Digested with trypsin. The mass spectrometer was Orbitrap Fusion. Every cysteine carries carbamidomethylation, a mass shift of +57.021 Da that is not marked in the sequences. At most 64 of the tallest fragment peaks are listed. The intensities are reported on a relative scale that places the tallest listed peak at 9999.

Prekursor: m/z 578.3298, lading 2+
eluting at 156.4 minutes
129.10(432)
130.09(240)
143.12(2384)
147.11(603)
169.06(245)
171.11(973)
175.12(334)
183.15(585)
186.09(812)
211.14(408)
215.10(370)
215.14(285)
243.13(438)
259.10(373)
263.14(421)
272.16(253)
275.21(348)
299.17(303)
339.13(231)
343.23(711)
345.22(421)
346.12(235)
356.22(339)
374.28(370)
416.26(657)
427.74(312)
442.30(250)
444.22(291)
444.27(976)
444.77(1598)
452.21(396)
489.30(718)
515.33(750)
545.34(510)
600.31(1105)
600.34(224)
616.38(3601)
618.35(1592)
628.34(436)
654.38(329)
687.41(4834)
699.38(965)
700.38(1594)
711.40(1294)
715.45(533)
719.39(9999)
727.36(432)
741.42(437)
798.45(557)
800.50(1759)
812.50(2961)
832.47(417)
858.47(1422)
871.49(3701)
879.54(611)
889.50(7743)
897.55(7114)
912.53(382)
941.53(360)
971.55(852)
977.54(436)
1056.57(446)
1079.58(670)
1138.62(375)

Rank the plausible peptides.
SGNPLATVAGLR (0.99)

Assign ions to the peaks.
175.12 is y1, 345.22 is y3, 416.26 is y4, 515.33 is y5, 616.38 is y6, 687.41 is y7, 800.50 is y8, 897.55 is y9, 259.10 is b3, 879.54 is y9-H2O, 339.13 is b4-NH3, 452.21 is b5-NH3, 272.16 is internal ATV